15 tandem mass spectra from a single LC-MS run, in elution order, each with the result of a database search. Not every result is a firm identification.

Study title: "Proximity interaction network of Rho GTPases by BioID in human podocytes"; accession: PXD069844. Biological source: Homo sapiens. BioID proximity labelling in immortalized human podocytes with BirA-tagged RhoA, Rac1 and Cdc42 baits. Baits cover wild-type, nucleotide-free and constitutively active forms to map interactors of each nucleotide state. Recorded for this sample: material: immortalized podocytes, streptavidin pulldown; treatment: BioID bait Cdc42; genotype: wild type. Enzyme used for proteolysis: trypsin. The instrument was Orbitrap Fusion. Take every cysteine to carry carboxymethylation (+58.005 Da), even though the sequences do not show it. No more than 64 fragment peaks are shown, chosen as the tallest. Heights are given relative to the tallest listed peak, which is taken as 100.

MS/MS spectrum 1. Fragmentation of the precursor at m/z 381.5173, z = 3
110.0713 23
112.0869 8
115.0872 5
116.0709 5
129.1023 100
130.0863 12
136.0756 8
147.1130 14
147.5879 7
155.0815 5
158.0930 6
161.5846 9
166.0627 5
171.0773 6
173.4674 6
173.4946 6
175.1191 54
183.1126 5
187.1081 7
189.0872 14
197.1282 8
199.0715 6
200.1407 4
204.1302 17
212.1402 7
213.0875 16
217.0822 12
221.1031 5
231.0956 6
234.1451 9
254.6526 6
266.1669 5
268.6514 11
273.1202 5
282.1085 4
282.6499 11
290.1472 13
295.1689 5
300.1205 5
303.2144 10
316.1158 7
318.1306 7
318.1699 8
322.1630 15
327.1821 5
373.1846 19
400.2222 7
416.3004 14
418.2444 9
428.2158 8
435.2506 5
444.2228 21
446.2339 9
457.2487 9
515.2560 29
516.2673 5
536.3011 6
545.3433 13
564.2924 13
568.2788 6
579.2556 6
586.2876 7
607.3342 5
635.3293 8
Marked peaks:
175.1191 → y1
290.1472 → y2
579.2556 → y5
166.0627 → b1
322.1630 → b2
161.5846 → b2^2+
435.2506 → b3
564.2924 → b4
282.6499 → b4^2+
635.3293 → b5
318.1699 → b5^2+
158.0930 → y1-NH3
273.1202 → y2-NH3
373.1846 → y3-CH4SO
444.2228 → y4-CH4SO
515.2560 → y5-CH4SO
607.3342 → a5
110.0713 → immonium H
112.0869 → immonium R-NH3
Putative peptide: (+27.99)-HRIEAAM(+15.99)DR
Confidence: fairly high
Close rivals: n/a
Chemical formula: C45H75N17O16S; Calculated mass: 1141.5298 Da; Source protein: Afadin (AFDN, P55196); Measured neutral mass: 1141.530 Da

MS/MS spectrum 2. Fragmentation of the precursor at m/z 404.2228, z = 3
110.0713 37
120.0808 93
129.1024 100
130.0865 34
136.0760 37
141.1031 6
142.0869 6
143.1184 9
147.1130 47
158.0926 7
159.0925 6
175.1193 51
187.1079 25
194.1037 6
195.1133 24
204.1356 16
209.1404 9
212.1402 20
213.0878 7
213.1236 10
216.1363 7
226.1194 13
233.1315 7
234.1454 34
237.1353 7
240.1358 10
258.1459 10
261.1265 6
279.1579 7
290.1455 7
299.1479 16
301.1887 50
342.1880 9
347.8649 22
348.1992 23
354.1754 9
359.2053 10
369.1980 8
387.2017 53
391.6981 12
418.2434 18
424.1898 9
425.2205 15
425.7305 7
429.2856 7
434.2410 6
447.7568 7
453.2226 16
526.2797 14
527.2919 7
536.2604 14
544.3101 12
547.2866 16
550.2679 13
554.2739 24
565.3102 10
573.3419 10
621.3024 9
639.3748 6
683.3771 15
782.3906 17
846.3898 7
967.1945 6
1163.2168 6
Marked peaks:
147.1130 → y1
204.1356 → y2
301.1887 → y3
429.2856 → y4
544.3101 → y5
299.1479 → b2
453.2226 → b4
554.2739 → b5
782.3906 → b7
391.6981 → b7^2+
129.1024 → y1-H2O
130.0865 → y1-NH3
187.1079 → y2-NH3
527.2919 → y5-NH3
639.3748 → y6-H2O
447.7568 → y9-H2O^2+
536.2604 → b5-H2O
526.2797 → a5
Putative peptide: (+27.99)-NRPGTLDKPGK
Confidence: medium
Close rivals: n/a
Measured neutral mass: 1209.647 Da

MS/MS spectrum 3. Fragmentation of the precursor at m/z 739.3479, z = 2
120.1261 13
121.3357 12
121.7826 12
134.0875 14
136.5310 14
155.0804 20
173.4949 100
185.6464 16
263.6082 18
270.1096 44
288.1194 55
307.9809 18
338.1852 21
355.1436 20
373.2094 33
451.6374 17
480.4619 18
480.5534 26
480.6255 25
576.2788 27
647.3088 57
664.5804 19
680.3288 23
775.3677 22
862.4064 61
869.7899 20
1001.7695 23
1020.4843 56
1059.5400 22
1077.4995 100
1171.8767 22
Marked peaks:
576.2788 → y5
647.3088 → y6
775.3677 → y7
862.4064 → y8
1020.4843 → y10
1077.4995 → y11
288.1194 → b3
155.0804 → b2-H2O
270.1096 → b3-H2O
Putative peptide: ATDLGGTSQAGTS(+27.99)QR
Confidence: medium
Close rivals: ATDLGGTSQAGT(+27.99)SQR (very low)
The site of the modification is ambiguous.
Source protein: Zinc finger CCCH-type antiviral protein 1 (ZC3HAV1, Q7Z2W4); Measured neutral mass: 1476.681 Da

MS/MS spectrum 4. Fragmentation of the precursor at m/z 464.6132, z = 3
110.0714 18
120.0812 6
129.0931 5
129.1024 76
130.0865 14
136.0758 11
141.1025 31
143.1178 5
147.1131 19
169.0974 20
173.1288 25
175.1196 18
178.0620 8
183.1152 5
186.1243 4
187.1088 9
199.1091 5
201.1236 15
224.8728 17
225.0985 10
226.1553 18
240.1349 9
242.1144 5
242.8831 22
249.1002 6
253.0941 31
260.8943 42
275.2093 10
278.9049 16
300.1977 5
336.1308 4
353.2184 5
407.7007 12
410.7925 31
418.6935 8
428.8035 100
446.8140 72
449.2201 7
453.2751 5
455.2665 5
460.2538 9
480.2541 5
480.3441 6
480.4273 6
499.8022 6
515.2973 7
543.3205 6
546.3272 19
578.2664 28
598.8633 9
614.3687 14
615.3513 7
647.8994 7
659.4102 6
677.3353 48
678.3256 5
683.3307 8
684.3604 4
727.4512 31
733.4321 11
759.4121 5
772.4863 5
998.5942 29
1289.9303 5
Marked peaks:
147.1131 → y1
275.2093 → y2
546.3272 → y5
659.4102 → y6
772.4863 → y7
998.5942 → y9
499.8022 → y9^2+
647.8994 → y12^2+
169.0974 → b2
733.4321 → b7
129.1024 → y1-H2O
130.0865 → y1-NH3
614.3687 → b12-H2O^2+
141.1025 → a2
Putative peptide: PAPKPELIAAEKK
Confidence: high
Close rivals: n/a
Chemical formula: C64H110N16O18; Calculated mass: 1390.8184 Da; Source protein: CD2-associated protein (CD2AP, Q9Y5K6); Measured neutral mass: 1390.818 Da

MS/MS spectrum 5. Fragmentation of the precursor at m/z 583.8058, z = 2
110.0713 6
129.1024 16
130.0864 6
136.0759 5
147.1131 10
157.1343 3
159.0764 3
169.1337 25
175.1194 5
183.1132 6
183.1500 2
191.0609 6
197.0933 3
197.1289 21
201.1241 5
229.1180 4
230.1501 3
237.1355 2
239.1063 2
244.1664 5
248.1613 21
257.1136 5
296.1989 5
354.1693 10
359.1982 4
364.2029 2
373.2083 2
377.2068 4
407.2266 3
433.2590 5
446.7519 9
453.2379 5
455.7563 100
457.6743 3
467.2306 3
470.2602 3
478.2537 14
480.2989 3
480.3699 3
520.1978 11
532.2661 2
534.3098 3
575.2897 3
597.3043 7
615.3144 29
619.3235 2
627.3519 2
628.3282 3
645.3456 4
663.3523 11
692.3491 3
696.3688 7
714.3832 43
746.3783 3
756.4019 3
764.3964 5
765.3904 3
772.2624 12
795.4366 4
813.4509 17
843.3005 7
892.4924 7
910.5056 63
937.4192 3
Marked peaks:
147.1131 → y1
248.1613 → y2
377.2068 → y3
478.2537 → y4
615.3144 → y5
714.3832 → y6
813.4509 → y7
407.2266 → y7^2+
910.5056 → y8
455.7563 → y8^2+
257.1136 → b2
354.1693 → b3
453.2379 → b4
129.1024 → y1-H2O
130.0864 → y1-NH3
230.1501 → y2-H2O
359.1982 → y3-H2O
597.3043 → y5-H2O
696.3688 → y6-H2O
795.4366 → y7-H2O
892.4924 → y8-H2O
446.7519 → y8-H2O^2+
239.1063 → b2-H2O
229.1180 → a2
169.1337 → internal VP-CO
197.1289 → internal VP
237.1355 → internal VH
296.1989 → internal VPV
433.2590 → internal PVVH
467.2306 → internal VHTE
534.3098 → internal PVVHT
663.3523 → internal PVVHTE
110.0713 → immonium H
Putative peptide: (+27.99)-EVPVVHTETK
Confidence: fairly high
Close rivals: n/a
Chemical formula: C51H83N13O18; Calculated mass: 1165.5979 Da; Source protein: Band 4.1-like protein 3 (EPB41L3, Q9Y2J2); Measured neutral mass: 1165.597 Da

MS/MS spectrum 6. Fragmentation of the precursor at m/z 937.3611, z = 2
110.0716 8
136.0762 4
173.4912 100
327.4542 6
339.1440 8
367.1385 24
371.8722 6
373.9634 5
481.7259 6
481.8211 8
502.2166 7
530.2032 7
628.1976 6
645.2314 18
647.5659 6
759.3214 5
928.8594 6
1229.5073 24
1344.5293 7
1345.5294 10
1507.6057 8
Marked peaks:
1229.5073 → y9
1344.5293 → y10
1507.6057 → y11
367.1385 → b3
530.2032 → b4
645.2314 → b5
628.1976 → b5-NH3
339.1440 → a3
928.8594 → p-NH3^2+
110.0716 → immonium H
136.0762 → immonium Y
1345.5294 → y10 13C
Putative peptide: (+27.99)-SNHYDPEEDEEYYR
Confidence: very low
Close rivals: S(+27.99)NHYDPEEDEEYYR (very low)
The site of the modification is ambiguous.
Measured neutral mass: 1872.708 Da

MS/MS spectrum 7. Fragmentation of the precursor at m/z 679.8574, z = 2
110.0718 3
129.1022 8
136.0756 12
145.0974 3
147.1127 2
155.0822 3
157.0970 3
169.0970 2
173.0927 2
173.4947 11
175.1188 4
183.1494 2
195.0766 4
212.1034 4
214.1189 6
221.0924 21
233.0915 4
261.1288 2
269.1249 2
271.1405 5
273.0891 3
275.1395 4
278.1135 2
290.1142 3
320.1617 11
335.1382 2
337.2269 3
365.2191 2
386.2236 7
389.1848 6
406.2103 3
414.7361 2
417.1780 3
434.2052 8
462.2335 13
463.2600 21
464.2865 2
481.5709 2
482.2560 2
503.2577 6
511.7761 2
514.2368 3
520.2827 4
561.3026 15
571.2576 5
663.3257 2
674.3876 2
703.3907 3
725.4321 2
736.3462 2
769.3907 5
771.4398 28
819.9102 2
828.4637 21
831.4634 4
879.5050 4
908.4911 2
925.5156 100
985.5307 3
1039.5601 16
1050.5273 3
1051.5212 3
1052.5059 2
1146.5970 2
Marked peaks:
175.1188 → y1
462.2335 → y4
561.3026 → y5
674.3876 → y6
771.4398 → y7
386.2236 → y7^2+
828.4637 → y8
414.7361 → y8^2+
925.5156 → y9
463.2600 → y9^2+
1039.5601 → y10
520.2827 → y10^2+
221.0924 → b2
320.1617 → b3
434.2052 → b4
908.4911 → y9-NH3
417.1780 → b4-NH3
514.2368 → b5-NH3
571.2576 → b6-NH3
406.2103 → a4
129.1022 → internal GV-CO
155.0822 → internal PG
157.0970 → internal GV
212.1034 → internal NP
214.1189 → internal VN
269.1249 → internal NPG
271.1405 → internal GVN
365.2191 → internal PGPI
464.2865 → internal PGPIV
136.0756 → immonium Y
Putative peptide: YGVNPGPIVGT(+27.99)TR
Confidence: low
Close rivals: YGVNPGPIVGTT(+27.99)R (low)
The site of the modification is ambiguous.
Source protein: Lamina-associated polypeptide 2, isoform alpha (TMPO, P42166); Measured neutral mass: 1357.700 Da

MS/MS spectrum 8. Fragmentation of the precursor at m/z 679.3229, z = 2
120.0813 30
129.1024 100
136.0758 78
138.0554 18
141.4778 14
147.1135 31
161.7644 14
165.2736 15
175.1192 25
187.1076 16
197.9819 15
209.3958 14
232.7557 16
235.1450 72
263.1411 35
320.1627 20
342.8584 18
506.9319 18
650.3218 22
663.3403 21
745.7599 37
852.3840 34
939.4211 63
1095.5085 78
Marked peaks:
175.1192 → y1
650.3218 → y6
852.3840 → y8
939.4211 → y9
1095.5085 → y11
263.1411 → b2
320.1627 → b3
235.1450 → a2
187.1076 → internal VS
120.0813 → immonium F
136.0758 → immonium Y
Putative peptide: YVGVSSDS(+27.99)VGGFR
Confidence: medium
Close rivals: n/a
Measured neutral mass: 1356.631 Da

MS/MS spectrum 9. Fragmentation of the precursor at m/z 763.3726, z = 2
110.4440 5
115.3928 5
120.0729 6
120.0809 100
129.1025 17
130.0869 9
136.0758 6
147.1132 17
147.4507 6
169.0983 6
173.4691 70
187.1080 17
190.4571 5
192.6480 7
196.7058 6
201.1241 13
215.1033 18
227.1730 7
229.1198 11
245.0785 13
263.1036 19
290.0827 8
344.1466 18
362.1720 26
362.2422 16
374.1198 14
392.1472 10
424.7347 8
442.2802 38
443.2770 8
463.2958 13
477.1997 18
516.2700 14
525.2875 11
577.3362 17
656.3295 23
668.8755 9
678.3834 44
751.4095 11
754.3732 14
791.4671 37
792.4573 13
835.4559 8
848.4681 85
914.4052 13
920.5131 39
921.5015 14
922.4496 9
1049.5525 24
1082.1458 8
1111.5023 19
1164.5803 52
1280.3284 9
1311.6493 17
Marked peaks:
147.1132 → y1
362.2422 → y3
463.2958 → y4
577.3362 → y5
678.3834 → y6
791.4671 → y7
920.5131 → y8
1049.5525 → y9
525.2875 → y9^2+
1164.5803 → y10
1311.6493 → y11
656.3295 → y11^2+
215.1033 → b2
362.1720 → b3
477.1997 → b4
129.1025 → y1-H2O
130.0869 → y1-NH3
516.2700 → y9-H2O^2+
187.1080 → a2
754.3732 → p-H2O^2+
245.0785 → internal DE
263.1036 → internal FD
374.1198 → internal DEE
392.1472 → internal FDE
120.0809 → immonium F
Putative peptide: (+27.99)-SVFDEELTNTSKK
Confidence: medium
Close rivals: S(+27.99)VFDEELTNTSKK (very low)
The site of the modification is ambiguous.
Source protein: Probable ATP-dependent RNA helicase DDX27 (DDX27, Q96GQ7); Measured neutral mass: 1524.731 Da

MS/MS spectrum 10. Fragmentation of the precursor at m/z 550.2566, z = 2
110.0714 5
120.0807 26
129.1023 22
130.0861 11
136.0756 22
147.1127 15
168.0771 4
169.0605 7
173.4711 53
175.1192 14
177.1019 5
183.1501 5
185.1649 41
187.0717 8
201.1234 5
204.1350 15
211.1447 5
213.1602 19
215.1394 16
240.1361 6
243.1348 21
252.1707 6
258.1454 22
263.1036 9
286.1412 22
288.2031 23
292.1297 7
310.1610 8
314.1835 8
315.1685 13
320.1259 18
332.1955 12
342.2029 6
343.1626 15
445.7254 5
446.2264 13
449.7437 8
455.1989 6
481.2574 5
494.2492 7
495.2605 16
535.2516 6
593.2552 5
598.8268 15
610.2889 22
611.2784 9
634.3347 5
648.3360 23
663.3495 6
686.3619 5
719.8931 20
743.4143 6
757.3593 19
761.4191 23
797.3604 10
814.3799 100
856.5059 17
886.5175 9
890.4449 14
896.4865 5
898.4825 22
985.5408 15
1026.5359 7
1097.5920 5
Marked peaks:
147.1127 → y1
204.1350 → y2
332.1955 → y3
495.2605 → y4
610.2889 → y5
757.3593 → y6
814.3799 → y7
187.0717 → b2
286.1412 → b3
343.1626 → b4
129.1023 → y1-H2O
130.0861 → y1-NH3
314.1835 → y3-H2O
315.1685 → y3-NH3
593.2552 → y5-NH3
797.3604 → y7-NH3
169.0605 → b2-H2O
258.1454 → a3
320.1259 → internal GFD
120.0807 → immonium F
136.0756 → immonium Y
Putative peptide: (+27.99)-SAVGFDYQGK
Confidence: fairly high
Close rivals: n/a
Chemical formula: C49H70N12O17; Calculated mass: 1098.4982 Da; Source protein: Src substrate cortactin (CTTN, Q14247); Measured neutral mass: 1098.499 Da

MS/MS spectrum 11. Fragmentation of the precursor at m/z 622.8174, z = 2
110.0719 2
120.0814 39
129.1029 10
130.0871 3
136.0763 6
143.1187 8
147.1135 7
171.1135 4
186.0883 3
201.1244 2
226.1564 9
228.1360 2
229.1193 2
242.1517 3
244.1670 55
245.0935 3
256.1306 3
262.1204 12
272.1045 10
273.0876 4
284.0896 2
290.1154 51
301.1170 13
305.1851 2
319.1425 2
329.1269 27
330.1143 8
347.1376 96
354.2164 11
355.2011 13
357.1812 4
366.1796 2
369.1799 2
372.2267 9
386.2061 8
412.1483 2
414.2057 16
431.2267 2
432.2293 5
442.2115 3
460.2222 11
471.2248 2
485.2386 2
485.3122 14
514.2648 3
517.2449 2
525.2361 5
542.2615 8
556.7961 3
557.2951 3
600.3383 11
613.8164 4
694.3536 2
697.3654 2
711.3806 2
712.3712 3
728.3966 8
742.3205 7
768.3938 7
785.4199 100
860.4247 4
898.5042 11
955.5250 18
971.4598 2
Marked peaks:
147.1135 → y1
244.1670 → y2
372.2267 → y3
485.3122 → y4
600.3383 → y5
728.3966 → y6
785.4199 → y7
898.5042 → y8
955.5250 → y9
290.1154 → b2
347.1376 → b3
460.2222 → b4
517.2449 → b5
129.1029 → y1-H2O
130.0871 → y1-NH3
226.1564 → y2-H2O
354.2164 → y3-H2O
355.2011 → y3-NH3
768.3938 → y7-NH3
272.1045 → b2-H2O
273.0876 → b2-NH3
329.1269 → b3-H2O
330.1143 → b3-NH3
442.2115 → b4-H2O
742.3205 → b7-H2O
262.1204 → a2
319.1425 → a3
432.2293 → a4
613.8164 → p-H2O^2+
143.1187 → internal GI-CO
171.1135 → internal GI
186.0883 → internal GQ
201.1244 → internal DI-CO
228.1360 → internal GIG
229.1193 → internal DI
242.1517 → internal IQ
301.1170 → internal GQD
357.1812 → internal QDI
485.2386 → internal QDIQ
120.0814 → immonium F
Putative peptide: (+27.99)-NFGIGQDIQPK
Confidence: medium
Close rivals: n/a
Measured neutral mass: 1243.620 Da

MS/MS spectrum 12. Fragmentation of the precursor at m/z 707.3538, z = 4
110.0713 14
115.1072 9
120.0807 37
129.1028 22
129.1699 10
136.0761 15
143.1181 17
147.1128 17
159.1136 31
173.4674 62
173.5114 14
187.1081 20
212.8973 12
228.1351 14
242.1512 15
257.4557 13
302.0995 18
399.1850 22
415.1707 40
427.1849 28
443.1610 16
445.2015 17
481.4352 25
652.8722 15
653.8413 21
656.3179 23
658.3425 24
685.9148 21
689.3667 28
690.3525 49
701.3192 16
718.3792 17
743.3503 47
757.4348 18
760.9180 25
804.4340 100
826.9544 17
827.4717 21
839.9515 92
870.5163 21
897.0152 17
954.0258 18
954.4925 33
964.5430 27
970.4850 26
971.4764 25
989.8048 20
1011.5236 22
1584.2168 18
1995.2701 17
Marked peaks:
147.1128 → y1
827.4717 → y7
964.5430 → y8
652.8722 → y11^2+
760.9180 → y13^2+
804.4340 → y14^2+
839.9515 → y15^2+
954.0258 → y17^2+
1011.5236 → y18^2+
445.2015 → b4
129.1028 → y1-H2O
427.1849 → b4-H2O
110.0713 → immonium H
120.0807 → immonium F
Putative peptide: ETDVVNFDDIASSENLLHLT(+27.99)ANRPK
Confidence: very low
Close rivals: n/a
Measured neutral mass: 2825.386 Da

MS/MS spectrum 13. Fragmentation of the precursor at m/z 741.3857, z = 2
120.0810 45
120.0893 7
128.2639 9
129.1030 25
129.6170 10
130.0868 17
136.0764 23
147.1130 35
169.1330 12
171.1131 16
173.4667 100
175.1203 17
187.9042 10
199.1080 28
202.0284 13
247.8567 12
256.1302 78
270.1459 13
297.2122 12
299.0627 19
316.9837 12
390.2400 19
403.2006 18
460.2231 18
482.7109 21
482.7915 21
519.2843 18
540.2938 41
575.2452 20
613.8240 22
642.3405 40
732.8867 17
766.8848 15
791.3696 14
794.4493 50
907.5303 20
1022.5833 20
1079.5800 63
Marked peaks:
147.1130 → y1
390.2400 → y4
519.2843 → y5
794.4493 → y7
907.5303 → y8
1079.5800 → y10
540.2938 → y10^2+
613.8240 → y11^2+
642.3405 → y12^2+
199.1080 → b2
256.1302 → b3
403.2006 → b4
460.2231 → b5
575.2452 → b6
129.1030 → y1-H2O
130.0868 → y1-NH3
171.1131 → a2
732.8867 → p-NH3^2+
120.0810 → immonium F
Putative peptide: (+27.99)-GIGFGDIFKEGSVK
Confidence: fairly high
Close rivals: n/a
Chemical formula: C68H104N16O21; Calculated mass: 1480.7562 Da; Source protein: CD2-associated protein (CD2AP, Q9Y5K6); Measured neutral mass: 1480.757 Da

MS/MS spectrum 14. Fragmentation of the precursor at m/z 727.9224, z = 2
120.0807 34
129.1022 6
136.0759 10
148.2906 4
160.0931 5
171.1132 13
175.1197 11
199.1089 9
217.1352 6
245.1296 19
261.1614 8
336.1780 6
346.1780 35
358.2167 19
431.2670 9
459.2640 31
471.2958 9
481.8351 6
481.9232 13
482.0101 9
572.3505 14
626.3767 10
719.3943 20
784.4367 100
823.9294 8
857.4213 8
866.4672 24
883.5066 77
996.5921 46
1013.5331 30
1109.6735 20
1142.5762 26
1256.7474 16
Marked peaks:
175.1197 → y1
784.4367 → y7
883.5066 → y8
996.5921 → y9
1109.6735 → y10
1256.7474 → y11
199.1089 → b2
346.1780 → b3
459.2640 → b4
572.3505 → b5
171.1132 → a2
431.2670 → a4
217.1352 → internal PF-CO
245.1296 → internal PF
261.1614 → internal FL
358.2167 → internal PFL
120.0807 → immonium F
Putative peptide: TPFLLVGTQID(-18.01)LR
Confidence: medium
Close rivals: TPFLLVGT(-18.01)QIDLR (very low)
The site of the modification is ambiguous.
Source protein: Cell division control protein 42 homolog (CDC42, P60953); Measured neutral mass: 1453.830 Da

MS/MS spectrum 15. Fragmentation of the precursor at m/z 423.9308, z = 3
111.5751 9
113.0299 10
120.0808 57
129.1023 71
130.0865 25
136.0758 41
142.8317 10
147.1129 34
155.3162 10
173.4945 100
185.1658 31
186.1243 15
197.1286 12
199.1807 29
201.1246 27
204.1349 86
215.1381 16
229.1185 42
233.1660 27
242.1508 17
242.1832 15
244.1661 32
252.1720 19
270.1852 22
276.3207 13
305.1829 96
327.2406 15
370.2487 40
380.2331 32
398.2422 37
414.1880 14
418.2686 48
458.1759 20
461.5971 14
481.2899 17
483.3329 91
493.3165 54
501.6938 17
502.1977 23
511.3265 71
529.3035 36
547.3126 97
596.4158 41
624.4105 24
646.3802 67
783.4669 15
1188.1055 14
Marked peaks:
147.1129 → y1
204.1349 → y2
305.1829 → y3
418.2686 → y4
547.3126 → y5
646.3802 → y6
380.2331 → y7^2+
270.1852 → b2
398.2422 → b4
511.3265 → b5
624.4105 → b6
130.0865 → y1-NH3
186.1243 → y2-H2O
201.1246 → y4-NH3^2+
529.3035 → y5-H2O
252.1720 → b2-H2O
493.3165 → b5-H2O
129.1023 → a1
370.2487 → a4
483.3329 → a5
596.4158 → a6
197.1286 → internal LT-H2O
215.1381 → internal LT
229.1185 → internal VE
242.1508 → internal LAG
Putative peptide: (+27.99)-KLAGILVELTGK
Confidence: fairly high
Close rivals: n/a
Chemical formula: C58H104N14O17; Calculated mass: 1268.7704 Da; Source protein: Bifunctional ligase/repressor BirA (birA, P06709); Measured neutral mass: 1268.771 Da